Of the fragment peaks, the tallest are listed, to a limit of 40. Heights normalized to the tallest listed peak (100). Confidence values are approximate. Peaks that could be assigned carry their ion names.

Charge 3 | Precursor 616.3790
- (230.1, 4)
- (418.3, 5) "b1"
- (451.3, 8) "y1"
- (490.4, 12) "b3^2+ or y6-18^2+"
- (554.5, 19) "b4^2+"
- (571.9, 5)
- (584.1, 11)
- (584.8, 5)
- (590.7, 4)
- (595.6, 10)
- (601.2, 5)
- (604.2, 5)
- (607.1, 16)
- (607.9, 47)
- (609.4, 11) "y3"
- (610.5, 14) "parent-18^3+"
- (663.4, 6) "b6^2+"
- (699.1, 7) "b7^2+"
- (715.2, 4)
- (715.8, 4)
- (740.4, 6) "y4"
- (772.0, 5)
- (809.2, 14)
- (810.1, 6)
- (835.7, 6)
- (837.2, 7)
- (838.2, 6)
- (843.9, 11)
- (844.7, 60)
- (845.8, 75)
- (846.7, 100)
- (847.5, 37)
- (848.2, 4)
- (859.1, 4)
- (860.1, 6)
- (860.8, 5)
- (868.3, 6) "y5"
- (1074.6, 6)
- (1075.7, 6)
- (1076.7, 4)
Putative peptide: (+304.21)-LK(+304.21)EQMSAK(+304.21) 90%
Mods: a TMTpro tag on the N-terminus, a TMTpro tag on K2 and a TMTpro tag on K8 | Precursor error: -0.9 ppm | Bonds covered: 6 of 7 | Protein: Exocyst complex component 6 (EXOC6, Q8TAG9) | Protein's organism: Homo sapiens | Measured neutral mass: 1846.115 Da

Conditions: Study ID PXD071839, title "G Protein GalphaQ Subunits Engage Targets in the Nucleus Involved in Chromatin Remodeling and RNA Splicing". The sample material stems from Homo sapiens. Conditions of this sample: strain: HEK293A; material: cells; extract: streptavidin pulldown of biotinylated proteins; multiplexed conditions: Galphaq(Q209L)-TurboID, Galphaq(wild type)-TurboID, TurboID-CaaX control. The peptides result from digestion with trypsin. The spectra come from Orbitrap Fusion, and fragmentation was by CID. Fragments were measured at unit resolution, so match them within 0.5 m/z.